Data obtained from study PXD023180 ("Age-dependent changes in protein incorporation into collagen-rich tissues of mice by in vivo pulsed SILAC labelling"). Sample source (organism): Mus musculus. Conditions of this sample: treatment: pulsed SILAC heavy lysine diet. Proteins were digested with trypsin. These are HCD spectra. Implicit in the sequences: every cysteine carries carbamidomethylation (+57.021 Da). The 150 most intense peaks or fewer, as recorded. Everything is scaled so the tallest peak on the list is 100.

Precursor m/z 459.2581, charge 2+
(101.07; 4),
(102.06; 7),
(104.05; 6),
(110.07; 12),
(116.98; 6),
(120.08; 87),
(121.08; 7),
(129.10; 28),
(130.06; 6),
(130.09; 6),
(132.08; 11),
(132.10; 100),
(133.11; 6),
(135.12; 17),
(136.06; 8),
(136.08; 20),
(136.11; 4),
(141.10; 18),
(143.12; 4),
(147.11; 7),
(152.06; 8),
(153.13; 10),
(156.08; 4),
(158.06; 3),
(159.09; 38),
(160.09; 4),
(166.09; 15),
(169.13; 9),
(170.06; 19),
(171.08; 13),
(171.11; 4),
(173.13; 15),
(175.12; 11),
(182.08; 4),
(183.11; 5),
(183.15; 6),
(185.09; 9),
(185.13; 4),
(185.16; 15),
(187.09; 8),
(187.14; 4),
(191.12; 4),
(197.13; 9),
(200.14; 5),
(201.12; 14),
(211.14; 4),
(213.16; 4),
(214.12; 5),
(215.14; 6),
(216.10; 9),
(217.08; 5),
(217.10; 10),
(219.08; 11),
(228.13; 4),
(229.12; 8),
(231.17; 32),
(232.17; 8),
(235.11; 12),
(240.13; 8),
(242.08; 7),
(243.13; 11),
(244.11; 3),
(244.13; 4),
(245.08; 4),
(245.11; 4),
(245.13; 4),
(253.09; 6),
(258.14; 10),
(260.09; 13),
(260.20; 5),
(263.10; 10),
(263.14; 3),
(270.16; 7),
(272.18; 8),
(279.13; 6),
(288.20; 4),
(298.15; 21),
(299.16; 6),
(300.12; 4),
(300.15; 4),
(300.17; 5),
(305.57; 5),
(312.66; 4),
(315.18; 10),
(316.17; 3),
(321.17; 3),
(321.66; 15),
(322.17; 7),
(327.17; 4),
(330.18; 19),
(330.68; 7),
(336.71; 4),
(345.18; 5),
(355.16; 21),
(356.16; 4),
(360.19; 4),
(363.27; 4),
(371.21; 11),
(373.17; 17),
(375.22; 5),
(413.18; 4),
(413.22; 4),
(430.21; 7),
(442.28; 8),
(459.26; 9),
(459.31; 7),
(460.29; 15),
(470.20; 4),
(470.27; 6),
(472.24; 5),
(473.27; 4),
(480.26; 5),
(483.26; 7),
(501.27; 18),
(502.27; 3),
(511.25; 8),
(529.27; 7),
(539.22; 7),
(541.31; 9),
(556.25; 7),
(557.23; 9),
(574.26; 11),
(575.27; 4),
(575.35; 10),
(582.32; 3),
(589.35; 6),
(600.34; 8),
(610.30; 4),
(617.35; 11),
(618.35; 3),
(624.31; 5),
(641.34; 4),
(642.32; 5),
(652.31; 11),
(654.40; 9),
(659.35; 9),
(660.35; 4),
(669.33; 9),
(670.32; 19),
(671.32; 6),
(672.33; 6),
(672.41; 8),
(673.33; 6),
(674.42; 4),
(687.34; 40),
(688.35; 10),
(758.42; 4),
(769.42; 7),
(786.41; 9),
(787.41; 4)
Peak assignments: 132.10 [y1]; 687.34 [b6]; 159.09 [Imm-W]; 231.17 [y2]; 298.15 [b2-17]; 670.32 [b6-17]; 373.17 [internal DGSI]; 260.09 [internal DGS]; 574.26 [b5]; 688.35 [b6 iso1]; 315.18 [b2]; 258.14 [internal GSI]; 659.35 [a6]; 786.41 [b7]; 557.23 [b5-17]; 669.33 [b6-18]; 232.17 [y2 iso1]; 240.13 [internal GSI-18]; 242.08 [internal DGS-18]; 556.25 [b5-18]; 430.21 [b3]; 133.11 [y1 iso1]; 671.32 [b6-17 iso1]; 299.16 [b2-17 iso1]; 660.35 [a6 iso1]; 787.41 [b7 iso1]; 470.20 [b4-17]; 575.27 [b5 iso1]; 213.16 [y2-18]; 758.42 [a7]; 160.09 [Imm-W iso1]; 413.18 [b3-17]
Best candidate: WKDGSIVI, probability 95%
Mass error: -0.2 ppm; Share of listed intensity explained: 31%; Bond coverage: 5 of 7; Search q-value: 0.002; Source protein: Myelin protein P0 (Mpz, P27573); Species: Mus musculus; Measured neutral mass: 916.502 Da